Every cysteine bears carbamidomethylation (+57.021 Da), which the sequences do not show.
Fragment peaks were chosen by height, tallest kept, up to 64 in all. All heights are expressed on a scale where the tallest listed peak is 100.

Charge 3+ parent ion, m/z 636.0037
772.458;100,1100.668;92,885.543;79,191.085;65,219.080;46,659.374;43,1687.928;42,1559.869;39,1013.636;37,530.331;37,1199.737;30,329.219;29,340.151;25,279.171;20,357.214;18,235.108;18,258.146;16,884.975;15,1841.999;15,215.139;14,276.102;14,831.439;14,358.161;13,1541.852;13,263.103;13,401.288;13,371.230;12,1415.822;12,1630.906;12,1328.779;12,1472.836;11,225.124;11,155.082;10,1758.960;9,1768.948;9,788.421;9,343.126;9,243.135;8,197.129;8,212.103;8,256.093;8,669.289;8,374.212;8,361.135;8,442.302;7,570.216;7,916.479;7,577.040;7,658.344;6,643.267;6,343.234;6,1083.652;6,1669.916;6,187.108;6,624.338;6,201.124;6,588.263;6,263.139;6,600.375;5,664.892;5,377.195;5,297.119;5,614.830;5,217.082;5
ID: M(ox)AGASGSEVSKILEERIL, 0.99
Modified residues: oxidation on M1
Chemical formula: C80H140N22O29S
Monoisotopic mass: 1904.9877 Da
Error: +0.8 ppm
Cleavages seen: 15 of 17
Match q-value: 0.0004
Species: Caenorhabditis elegans
Measured neutral mass: 1904.989 Da
Order not fixed by the main ion series: R16-L18
Labelled peaks: {"772.458": "y_6", "1100.668": "y_9", "885.543": "y_7", "191.085": "a_2", "219.080": "b_2", "659.374": "y_5", "1687.928": "y_16", "1559.869": "y_14", "1013.636": "y_8", "530.331": "y_4", "1199.737": "y_10", "329.219": "internal SKI", "215.139": "internal LE-CO", "276.102": "b_3", "1541.852": "y_14-H2O", "401.288": "y_3", "1415.822": "y_12", "1630.906": "y_15", "1328.779": "y_11", "1472.836": "y_13", "225.124": "internal LE-H2O", "155.082": "b_2-CH4SO", "1758.960": "y_17", "243.135": "internal LE", "212.103": "b_3-CH4SO", "361.135": "internal SGSE", "442.302": "internal SKIL", "643.267": "b_8-CH4SO", "1083.652": "y_9-NH3", "1669.916": "y_16-H2O", "187.108": "internal VS", "600.375": "y_10(2+)", "664.892": "y_11(2+)", "217.082": "internal SE"}

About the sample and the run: The sample was obtained from Caenorhabditis elegans. The sample: strain: syp-4::ha(ie29); gfp::cosa-1(meIs8); genotype: HA-tagged SYP-4, GFP-tagged COSA-1; material: meiotic nuclei from germline; time: young adult (48 hours after L1); medium: peptone-enriched nematode growth medium with E. coli OP50; treatment: bait: anti-HA antibody (SYP-4::HA); extract: anti-HA immunoprecipitation, in-gel digestion. The proteins had been digested by chymotrypsin.